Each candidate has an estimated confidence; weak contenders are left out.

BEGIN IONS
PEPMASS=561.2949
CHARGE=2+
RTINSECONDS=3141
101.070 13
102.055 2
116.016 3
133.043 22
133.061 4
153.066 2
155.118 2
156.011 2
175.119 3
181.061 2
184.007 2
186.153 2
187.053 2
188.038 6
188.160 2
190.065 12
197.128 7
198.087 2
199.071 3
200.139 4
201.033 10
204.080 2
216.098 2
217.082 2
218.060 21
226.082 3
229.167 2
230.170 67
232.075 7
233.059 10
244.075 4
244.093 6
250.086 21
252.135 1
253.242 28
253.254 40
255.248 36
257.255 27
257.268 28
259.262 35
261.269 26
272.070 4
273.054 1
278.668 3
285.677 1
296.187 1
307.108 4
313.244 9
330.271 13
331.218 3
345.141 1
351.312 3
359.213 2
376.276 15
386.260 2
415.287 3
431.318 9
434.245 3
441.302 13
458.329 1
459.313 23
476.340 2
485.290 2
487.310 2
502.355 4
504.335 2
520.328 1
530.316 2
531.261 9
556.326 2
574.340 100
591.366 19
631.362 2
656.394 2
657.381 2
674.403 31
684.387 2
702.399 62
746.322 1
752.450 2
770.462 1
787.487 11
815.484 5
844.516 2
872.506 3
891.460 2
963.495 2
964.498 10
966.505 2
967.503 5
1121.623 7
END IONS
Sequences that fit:
1. K[TMT6plex]TDQIGC[Carbamidomethyl]A [0.60]
Peaks accounted for:
m/z 101.070: Imm-Q
m/z 133.043: Imm-C(cam)
m/z 230.170: whole tag
m/z 232.075: y_2-H2O
m/z 250.086: y_2
m/z 307.108: y_3
m/z 330.271: a_1
m/z 345.141: int. TDQ
m/z 431.318: a_2
m/z 441.302: b_2-H2O
m/z 459.313: b_2
m/z 556.326: b_3-H2O
m/z 574.340: b_3
m/z 674.403: a_4
m/z 684.387: b_4-H2O
m/z 702.399: b_4
m/z 787.487: a_5
m/z 815.484: b_5
m/z 872.506: b_6

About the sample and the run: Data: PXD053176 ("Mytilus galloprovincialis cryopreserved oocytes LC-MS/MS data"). Sample origin: Mytilus galloprovincialis. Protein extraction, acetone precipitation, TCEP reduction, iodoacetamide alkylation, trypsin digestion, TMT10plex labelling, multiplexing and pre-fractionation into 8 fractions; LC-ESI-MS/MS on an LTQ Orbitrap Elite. The sample: material: oocytes; multiplexed conditions: seawater control, DMSO 1.5 M, ethylene glycol 1.5 M, each cryoprotectant with flash freezing or monitored slow freezing; fraction: 1. Proteolytic enzyme: trypsin. The peptides were measured on LTQ Orbitrap Elite.